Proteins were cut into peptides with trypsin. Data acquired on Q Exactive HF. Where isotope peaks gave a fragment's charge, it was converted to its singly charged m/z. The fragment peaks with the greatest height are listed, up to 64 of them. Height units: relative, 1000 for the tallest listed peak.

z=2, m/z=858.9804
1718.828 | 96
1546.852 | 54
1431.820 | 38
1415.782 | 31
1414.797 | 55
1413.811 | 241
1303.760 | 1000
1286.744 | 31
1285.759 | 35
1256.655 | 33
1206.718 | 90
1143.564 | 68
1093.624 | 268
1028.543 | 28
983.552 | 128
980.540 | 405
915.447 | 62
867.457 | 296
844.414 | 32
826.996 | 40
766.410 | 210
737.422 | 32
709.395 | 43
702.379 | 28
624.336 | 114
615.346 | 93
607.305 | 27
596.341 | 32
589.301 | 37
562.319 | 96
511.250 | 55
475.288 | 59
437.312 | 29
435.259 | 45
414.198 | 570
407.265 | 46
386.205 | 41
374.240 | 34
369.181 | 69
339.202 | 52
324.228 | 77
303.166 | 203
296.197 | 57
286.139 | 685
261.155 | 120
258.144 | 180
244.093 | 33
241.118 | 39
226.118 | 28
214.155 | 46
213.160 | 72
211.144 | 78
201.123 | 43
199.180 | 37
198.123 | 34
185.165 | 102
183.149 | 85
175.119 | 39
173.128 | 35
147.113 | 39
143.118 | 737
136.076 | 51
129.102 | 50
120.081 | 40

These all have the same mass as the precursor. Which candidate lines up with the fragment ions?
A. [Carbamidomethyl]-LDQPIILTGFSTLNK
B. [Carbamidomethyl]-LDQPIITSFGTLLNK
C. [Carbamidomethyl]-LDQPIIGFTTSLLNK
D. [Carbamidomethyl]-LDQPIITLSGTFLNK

Answer: A
Count of matched b and y ions: 19 for A, 14 for B, 14 for C and 15 for D.

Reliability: 85%
What each peak is:
120.081  imm(F)
129.102  y1-H2O
143.118  a1
147.113  y1
183.149  internal PI-CO
198.123  internal QP-CO
211.144  internal PI
226.118  internal QP
244.093  internal DQ
258.144  a2
261.155  y2
286.139  b2
324.228  internal PII
339.202  internal QPI
374.240  y3
386.205  a3
414.198  b3
437.312  internal PIIL
475.288  y4
511.250  b4
562.319  y5
596.341  a5
607.305  b5-NH3
624.336  b5
709.395  y6
737.422  b6
766.410  y7
867.457  y8
980.540  y9
1093.624  y10
1206.718  y11
1285.759  y12-H2O
1286.744  y12-NH3
1303.760  y12
1413.811  y13-H2O
1414.797  y13-NH3
1431.820  y13
1546.852  y14